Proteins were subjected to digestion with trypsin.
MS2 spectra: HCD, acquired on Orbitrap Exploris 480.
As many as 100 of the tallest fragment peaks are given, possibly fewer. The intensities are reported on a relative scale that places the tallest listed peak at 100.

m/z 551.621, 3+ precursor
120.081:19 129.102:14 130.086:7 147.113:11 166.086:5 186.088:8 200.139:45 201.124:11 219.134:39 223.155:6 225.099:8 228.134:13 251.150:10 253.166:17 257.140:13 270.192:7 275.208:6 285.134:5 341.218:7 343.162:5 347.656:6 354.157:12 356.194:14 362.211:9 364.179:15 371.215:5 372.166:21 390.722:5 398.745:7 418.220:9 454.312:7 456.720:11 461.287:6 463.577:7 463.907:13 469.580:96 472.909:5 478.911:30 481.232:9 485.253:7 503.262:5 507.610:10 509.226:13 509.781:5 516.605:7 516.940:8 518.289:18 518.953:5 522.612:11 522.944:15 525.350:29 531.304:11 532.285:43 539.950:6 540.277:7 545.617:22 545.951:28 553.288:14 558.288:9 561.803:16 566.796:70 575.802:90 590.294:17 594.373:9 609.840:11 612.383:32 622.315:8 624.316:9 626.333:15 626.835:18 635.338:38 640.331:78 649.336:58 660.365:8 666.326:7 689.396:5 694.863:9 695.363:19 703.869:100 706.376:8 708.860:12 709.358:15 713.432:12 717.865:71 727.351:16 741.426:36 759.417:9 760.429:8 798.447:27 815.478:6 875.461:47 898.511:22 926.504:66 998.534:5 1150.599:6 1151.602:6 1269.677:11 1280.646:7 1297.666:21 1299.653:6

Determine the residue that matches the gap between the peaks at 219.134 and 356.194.
Gap 137.060: histidine (H), residue mass 137.059.

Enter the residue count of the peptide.
Its length is 15 residues.

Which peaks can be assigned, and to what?
y2 at 219.134, y3 at 356.194, y4 at 503.262, y5 at 590.294, y6 at 727.351, y6²⁺ at 364.179, y8²⁺ at 456.720, b2 at 270.192, b4 at 454.312, b5 at 525.350, b6 at 612.383, b7 at 741.426, b7²⁺ at 371.215, b8 at 798.447, b9 at 926.504, b10²⁺ at 532.285, b11 at 1150.599, b11²⁺ at 575.802, b12 at 1297.666, b12²⁺ at 649.336, b13²⁺ at 717.865, y2-H2O at 201.124, y4-H2O at 485.253, b2-NH3 at 253.166, b6-H2O at 594.373, b7-H2O²⁺ at 362.211, b8-H2O²⁺ at 390.722, b11-H2O²⁺ at 566.796, b12-NH3 at 1280.646, b12-H2O²⁺ at 640.331, b13-H2O²⁺ at 708.860, b13-NH3²⁺ at 709.358, a7 at 713.432, a9 at 898.511, a12 at 1269.677, precursor-H2O³⁺ at 545.617, precursor-NH3³⁺ at 545.951, internal GQ at 186.088, internal HL-CO at 223.155, internal HS at 225.099, internal HL at 251.150, internal FH-CO at 257.140, internal FH at 285.134, internal HSF-H2O at 354.157, internal HSF at 372.166, internal HSFH at 509.226, F immonium at 120.081, b11 M+1 at 1151.602

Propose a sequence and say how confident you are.
1) LRLAASEGQHSFHLS, 0.99

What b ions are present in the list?
b2, b4, b5, b6, b7, b8, b9, b10, b11, b12 and b13.

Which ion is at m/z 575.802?
You are looking at b11²⁺ at m/z 575.802, which corresponds to the first 11 residues (LRLAASEGQHS), charge 2+.

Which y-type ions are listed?
y2, y3, y4, y5, y6 and y8.

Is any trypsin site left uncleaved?
It contains 1, located after R2.